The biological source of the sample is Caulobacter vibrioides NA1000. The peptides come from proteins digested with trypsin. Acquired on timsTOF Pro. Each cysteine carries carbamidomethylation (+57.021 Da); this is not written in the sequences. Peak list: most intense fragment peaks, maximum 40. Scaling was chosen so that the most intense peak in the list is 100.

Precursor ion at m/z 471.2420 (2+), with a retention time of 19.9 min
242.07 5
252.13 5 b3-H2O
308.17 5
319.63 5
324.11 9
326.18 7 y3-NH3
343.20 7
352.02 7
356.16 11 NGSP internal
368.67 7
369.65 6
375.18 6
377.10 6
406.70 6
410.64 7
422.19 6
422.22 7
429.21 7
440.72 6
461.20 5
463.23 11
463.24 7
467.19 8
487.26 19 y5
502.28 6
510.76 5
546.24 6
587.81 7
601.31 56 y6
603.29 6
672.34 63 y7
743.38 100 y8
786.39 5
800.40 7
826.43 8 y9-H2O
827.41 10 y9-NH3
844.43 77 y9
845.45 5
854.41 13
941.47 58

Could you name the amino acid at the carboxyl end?
R (arginine).

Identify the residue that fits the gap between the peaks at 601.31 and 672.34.
Difference 71.03, in line with alanine (A) (residue mass 71.04).

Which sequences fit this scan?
{"PTAANGSPAR": "99%"}

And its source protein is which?
Putative NADH dehydrogenase/NAD(P)H nitroreductase CCNA_00059 (CCNA_00059, B8GXF0), residues 43 to 52.

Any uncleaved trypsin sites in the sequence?
Missed cleavages: none.

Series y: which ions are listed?
y5, y6, y7, y8 and y9.